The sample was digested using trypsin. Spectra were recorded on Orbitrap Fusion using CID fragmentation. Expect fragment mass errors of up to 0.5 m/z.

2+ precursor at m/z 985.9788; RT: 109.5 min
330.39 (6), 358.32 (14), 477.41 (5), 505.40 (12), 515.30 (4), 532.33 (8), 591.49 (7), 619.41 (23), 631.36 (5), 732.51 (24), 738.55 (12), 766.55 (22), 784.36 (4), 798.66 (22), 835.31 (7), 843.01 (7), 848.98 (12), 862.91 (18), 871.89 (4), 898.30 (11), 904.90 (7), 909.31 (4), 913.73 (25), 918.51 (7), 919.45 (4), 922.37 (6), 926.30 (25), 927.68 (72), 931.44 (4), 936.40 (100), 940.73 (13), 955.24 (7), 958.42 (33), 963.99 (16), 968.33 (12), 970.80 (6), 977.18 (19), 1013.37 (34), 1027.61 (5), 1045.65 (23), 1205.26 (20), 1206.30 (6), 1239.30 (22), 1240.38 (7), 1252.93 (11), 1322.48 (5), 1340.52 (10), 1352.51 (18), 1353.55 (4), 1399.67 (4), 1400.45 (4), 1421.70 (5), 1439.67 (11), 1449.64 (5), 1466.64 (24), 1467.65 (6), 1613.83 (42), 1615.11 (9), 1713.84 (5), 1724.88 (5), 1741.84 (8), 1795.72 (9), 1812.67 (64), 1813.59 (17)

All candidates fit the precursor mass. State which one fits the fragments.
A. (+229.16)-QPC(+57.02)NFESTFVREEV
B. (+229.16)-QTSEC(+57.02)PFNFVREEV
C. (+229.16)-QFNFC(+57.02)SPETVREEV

C: (+229.16)-QFNFC(+57.02)SPETVREEV.

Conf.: 99%
Annotated peaks: 330.39 a1, 358.32 b1, 477.41 a2, 505.40 b2, 515.30 y4-NH3, 532.33 y4, 591.49 a3, 619.41 b3, 631.36 y5, 732.51 y6, 738.55 a4, 766.55 b4, 798.66 b11 2+ or y13-H2O 2+, 862.91 b12 2+, 898.30 a5, 909.31 b5-NH3, 926.30 b5, 927.68 b13 2+, 958.42 y8, 977.18 precursor-H2O 2+, 1013.37 b6, 1027.61 y9-H2O, 1045.65 y9, 1205.26 y10, 1206.30 y10 M+1, 1239.30 b8, 1240.38 b8 M+1, 1322.48 b9-H2O, 1340.52 b9, 1352.51 y11, 1353.55 y11 M+1, 1421.70 b10-H2O, 1439.67 b10, 1449.64 y12-NH3, 1466.64 y12, 1467.65 y12 M+1, 1613.83 y13, 1724.88 b12